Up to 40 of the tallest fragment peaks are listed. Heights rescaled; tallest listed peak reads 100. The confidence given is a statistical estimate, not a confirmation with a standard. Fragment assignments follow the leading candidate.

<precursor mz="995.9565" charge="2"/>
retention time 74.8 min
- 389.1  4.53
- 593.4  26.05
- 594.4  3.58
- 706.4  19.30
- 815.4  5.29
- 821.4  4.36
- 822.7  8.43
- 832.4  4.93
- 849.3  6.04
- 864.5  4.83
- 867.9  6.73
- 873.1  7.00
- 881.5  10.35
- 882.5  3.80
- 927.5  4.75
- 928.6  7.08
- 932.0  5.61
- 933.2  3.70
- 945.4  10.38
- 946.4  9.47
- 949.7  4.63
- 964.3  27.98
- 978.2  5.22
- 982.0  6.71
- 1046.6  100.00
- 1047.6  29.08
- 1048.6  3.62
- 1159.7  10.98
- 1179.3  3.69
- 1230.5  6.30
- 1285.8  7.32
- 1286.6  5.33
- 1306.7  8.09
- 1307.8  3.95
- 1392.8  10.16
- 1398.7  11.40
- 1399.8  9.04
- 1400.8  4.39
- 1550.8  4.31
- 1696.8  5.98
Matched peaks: {"y3 +VDR": 389.1, "y5 +GF": 593.4, "y6 +L": 706.4, "y7 +D": 821.4, "y9 +PQ": 1046.6, "y10 +L": 1159.7, "y11 +M[+15.9949]": 1306.7, "y14 +FNE": 1696.8, "b6": 832.4, "b7 +L": 945.4, "b11": 1398.7, "b6-17": 815.4, "b7-18": 927.5, "y5 iso1": 594.4, "y9 iso1": 1047.6, "y11 iso1": 1307.8, "b11 iso1": 1399.8}
Candidates: {"FM[+15.9949]FNEM[+15.9949]LPQDLGFVDR": "almost certain"}
Mods: oxidation on M2 and oxidation on M6
Monoisotopic mass: 1989.8965 Da
Mass error: +1.0 ppm
Backbone bonds with an ion: 8 of 15
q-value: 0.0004
From protein: DNA-directed RNA polymerase subunit beta' (rpoC, A0A1M5ZRN0)
Protein positions: 584-599
Precursor neutral mass: 1989.898 Da
Residues the ladder does not order: F1-M2, F3-E5, P8-Q9, G12-F13, V14-R16

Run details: The sample was digested using trypsin. Fragmentation = CID. Expect fragment mass errors of up to 0.5 m/z.